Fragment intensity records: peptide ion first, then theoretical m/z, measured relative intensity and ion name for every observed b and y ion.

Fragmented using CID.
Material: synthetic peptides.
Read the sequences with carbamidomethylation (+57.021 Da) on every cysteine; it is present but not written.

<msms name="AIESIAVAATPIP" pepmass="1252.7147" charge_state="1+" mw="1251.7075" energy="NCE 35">
<mz>569.329 585.324 668.398 684.393 739.435 755.430 826.467 927.515 1024.567 1137.651</mz>
<intensity>1 2 2 6 4 10 19 100 1 47</intensity>
<ann>"y6" "b6" "y7" "b7" "y8" "b8" "b9" "b10" "b11" "b12"</ann>
</msms>

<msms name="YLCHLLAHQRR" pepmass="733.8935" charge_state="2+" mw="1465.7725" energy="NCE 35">
<mz>277.155 331.220 390.733 437.185 447.275 459.279 504.758 515.805 568.787 574.244 596.338 646.838 652.362 667.375 687.328 780.459 800.412 871.449 893.543 1008.508 1136.567 1190.632 1292.668</mz>
<intensity>9 5 5 18 9 9 9 18 9 27 59 32 18 27 100 14 36 41 14 18 27 5 91</intensity>
<ann>"b2" "y2" "y6++" "b3" "y7++" "y3" "b8++" "y8++" "b9++" "b4" "y4" "b10++" "y10++" "y5" "b5" "y6" "b6" "b7" "y7" "b8" "b9" "y9" "b10"</ann>
</msms>

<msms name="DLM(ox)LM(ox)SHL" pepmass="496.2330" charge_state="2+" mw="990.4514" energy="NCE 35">
<mz>229.118 252.118 269.161 356.193 376.154 382.177 430.686 438.720 489.238 503.228 616.312 636.273 723.305 763.348 860.364</mz>
<intensity>14 2 5 24 29 54 100 10 6 20 67 14 3 60 9</intensity>
<ann>"b2" "y4++" "y2" "y3" "b3" "y6++" "b7++" "y7++" "b4" "y4" "y5" "b5" "b6" "y6" "b7"</ann>
</msms>

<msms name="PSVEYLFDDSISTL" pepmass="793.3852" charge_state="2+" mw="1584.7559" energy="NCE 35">
<mz>284.160 320.182 413.203 433.266 520.298 576.266 635.325 689.350 750.352 836.419 897.420 951.446 1010.504 1066.473 1153.505 1173.567 1266.589 1302.610 1353.621</mz>
<intensity>4 9 9 3 6 22 10 78 57 61 100 11 30 9 4 10 36 2 10</intensity>
<ann>"b3" "y3" "b4" "y4" "y5" "b5" "y6" "b6" "y7" "b7" "y8" "b8" "y9" "b9" "b10" "y10" "b11" "y11" "b12"</ann>
</msms>